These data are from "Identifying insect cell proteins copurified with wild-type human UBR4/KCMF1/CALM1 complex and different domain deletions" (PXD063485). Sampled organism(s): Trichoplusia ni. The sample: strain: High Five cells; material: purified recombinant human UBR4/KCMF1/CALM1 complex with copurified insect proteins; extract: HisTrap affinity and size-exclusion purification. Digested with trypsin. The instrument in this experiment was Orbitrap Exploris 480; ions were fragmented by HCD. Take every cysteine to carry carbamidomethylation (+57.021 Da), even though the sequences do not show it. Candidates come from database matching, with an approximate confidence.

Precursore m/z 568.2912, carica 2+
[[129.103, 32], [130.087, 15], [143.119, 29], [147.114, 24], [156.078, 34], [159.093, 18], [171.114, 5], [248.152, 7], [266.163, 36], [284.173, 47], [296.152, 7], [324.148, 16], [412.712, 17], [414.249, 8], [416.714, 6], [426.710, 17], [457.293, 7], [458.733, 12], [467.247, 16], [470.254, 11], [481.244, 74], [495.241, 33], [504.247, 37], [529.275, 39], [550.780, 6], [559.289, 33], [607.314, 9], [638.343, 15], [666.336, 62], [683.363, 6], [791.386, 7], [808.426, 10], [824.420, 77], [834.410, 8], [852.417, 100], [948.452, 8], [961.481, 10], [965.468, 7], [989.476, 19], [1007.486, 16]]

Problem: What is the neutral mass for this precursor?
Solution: (m/z − 1.00728) × 2 = 1134.568 Da.

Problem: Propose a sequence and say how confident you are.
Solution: GISRDHWHK (prob. 99%)

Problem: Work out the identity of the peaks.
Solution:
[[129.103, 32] [y(1)-H2O], [130.087, 15] [y(1)-NH3], [143.119, 29] [a(2)], [147.114, 24] [y(1)], [156.078, 34] [?], [159.093, 18] [imm W], [171.114, 5] [b(2)], [248.152, 7] [?], [266.163, 36] [y(2)-H2O], [284.173, 47] [y(2)], [296.152, 7] [internal-HW-CO], [324.148, 16] [internal-HW], [412.712, 17] [?], [414.249, 8] [b(4)], [416.714, 6] [?], [426.710, 17] [b(7)++], [457.293, 7] [?], [458.733, 12] [?], [467.247, 16] [?], [470.254, 11] [y(3)], [481.244, 74] [?], [495.241, 33] [b(8)++], [504.247, 37] [?], [529.275, 39] [b(5)], [550.780, 6] [?], [559.289, 33] [p-H2O++], [607.314, 9] [y(4)], [638.343, 15] [a(6)], [666.336, 62] [b(6)], [683.363, 6] [?], [791.386, 7] [?], [808.426, 10] [?], [824.420, 77] [a(7)], [834.410, 8] [b(7)-H2O], [852.417, 100] [b(7)], [948.452, 8] [y(7)-NH3], [961.481, 10] [a(8)], [965.468, 7] [y(7)], [989.476, 19] [b(8)], [1007.486, 16] [?]]

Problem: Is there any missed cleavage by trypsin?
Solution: The sequence shows 1: after R4.

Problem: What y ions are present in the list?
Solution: y1, y2, y3, y4 and y7.

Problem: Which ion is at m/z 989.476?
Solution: m/z 989.476: b(8), the first 8 residues (GISRDHWH), charge 1+.

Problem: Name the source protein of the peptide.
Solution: 40S ribosomal protein S8 (LOC113492883, A0A7E5VDR6), residues 2 to 10 (shared; other genes: 1).